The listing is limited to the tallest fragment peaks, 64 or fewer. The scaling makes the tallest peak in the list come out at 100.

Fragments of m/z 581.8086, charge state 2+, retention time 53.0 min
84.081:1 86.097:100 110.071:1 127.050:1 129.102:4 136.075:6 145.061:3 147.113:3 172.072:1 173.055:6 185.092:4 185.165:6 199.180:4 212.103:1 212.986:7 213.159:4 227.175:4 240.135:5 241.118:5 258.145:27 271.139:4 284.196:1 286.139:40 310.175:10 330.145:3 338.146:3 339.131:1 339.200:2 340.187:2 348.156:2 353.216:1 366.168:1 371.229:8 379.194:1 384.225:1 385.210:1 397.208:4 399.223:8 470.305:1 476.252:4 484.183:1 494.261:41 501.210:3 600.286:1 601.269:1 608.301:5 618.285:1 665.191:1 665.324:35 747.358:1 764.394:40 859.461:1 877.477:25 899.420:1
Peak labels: 147.113 (y(1) +K), 310.175 (y(2) +Y), 397.208 (y(3) +S), 494.261 (y(4) +P), 608.301 (y(5) +N), 665.324 (y(6) +G), 764.394 (y(7) +V), 877.477 (y(8) +I), 173.055 (b(2) +N[+0.9840]G), 286.139 (b(3) +I), 399.223 (b(4) +I), 129.102 (y(1)-H2O), 379.194 (y(3)-H2O), 476.252 (y(4)-H2O), 859.461 (y(8)-H2O), 145.061 (a(2)), 258.145 (a(3)), 371.229 (a(4)), 172.072 (GN internal), 185.092 (PS internal), 185.165 (IV-CO internal), 199.180 (II-CO internal), 212.103 (NP internal), 213.159 (IV internal), 227.175 (II internal), 271.139 (VGN internal), 284.196 (GII internal), 330.145 (PSY-H2O internal), 348.156 (PSY internal), 384.225 (IVGN internal), 84.081 (immonium K-NH3), 86.097 (immonium L/I), 136.075 (immonium Y)
Best candidate: N[+0.9840]GIIVGNPSYK
Confidence: confident, 98%
Calculated monoisotopic mass: 1161.6030 Da; Precursor mass error: -0.3 ppm; Share of listed intensity explained: 91%; Bonds covered: 9 of 10; Measured neutral mass: 1161.603 Da; Order not shown by the fragments: N1-G2

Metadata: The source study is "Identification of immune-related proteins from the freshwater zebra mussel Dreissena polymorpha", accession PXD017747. organism=Dreissena polymorpha. Protein digestion was performed with trypsin. What were the spectra measured on? Q Exactive HF.